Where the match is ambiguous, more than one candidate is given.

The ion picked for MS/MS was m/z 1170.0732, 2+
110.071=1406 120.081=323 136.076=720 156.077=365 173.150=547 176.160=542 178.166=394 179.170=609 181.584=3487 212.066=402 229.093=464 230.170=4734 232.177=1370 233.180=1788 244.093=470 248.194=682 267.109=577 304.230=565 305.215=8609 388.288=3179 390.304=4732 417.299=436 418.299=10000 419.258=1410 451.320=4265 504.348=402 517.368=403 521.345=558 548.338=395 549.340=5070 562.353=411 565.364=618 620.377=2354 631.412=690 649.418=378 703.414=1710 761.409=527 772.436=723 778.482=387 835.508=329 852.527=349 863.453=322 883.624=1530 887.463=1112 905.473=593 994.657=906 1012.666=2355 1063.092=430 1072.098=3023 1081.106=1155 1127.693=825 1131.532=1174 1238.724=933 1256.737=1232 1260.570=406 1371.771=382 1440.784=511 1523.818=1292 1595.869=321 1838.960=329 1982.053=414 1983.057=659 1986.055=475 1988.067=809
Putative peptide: (+304.21)-IMAT(+79.97)S(+79.97)DEDEK(+304.21)K(+304.21)
Certainty: 0.99
Elemental formula: C75[13C]21H164N16[15N]6O37P2S | Calculated monoisotopic mass: 2338.1350 Da | Error: -1.4 ppm | Share of listed intensity explained: 52% | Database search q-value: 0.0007 | Source protein: GPN-loop GTPase 2 (PF3D7_0917700, Q8I2X6) | Protein's organism: Plasmodium falciparum
Peaks accounted for:
305.215 → whole tag
390.304 → a1
418.299 → b1
451.320 → y1
521.345 → a2
549.340 → b2
562.353 → internal EK(+304.21)
620.377 → b3
703.414 → b4-98
883.624 → y2
994.657 → y3-18
1012.666 → y3
1127.693 → y4
1238.724 → y5-18
1256.737 → y5
1371.771 → y6
1440.784 → y7-98

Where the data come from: Sample source (organism): Plasmodium falciparum 3D7. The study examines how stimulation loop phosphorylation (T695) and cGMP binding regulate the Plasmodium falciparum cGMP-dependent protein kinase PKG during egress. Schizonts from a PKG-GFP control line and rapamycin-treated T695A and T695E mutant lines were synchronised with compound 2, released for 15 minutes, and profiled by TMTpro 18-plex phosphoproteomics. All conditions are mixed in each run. Sample details: strain: 3D7; material: schizonts; treatment: compound 2 for 2 h then washout for 15 min; extract: phosphopeptides (SMOAC TiO2 and Fe-NTA), high pH reversed-phase fraction; tmt mix: PKG-GFP control, pkg T695A and pkg T695E lines (rapamycin treated), 3 biological x 2 technical replicates; fraction: 4. Protein digestion was performed with trypsin. Instrument and fragmentation method: Orbitrap Eclipse, HCD.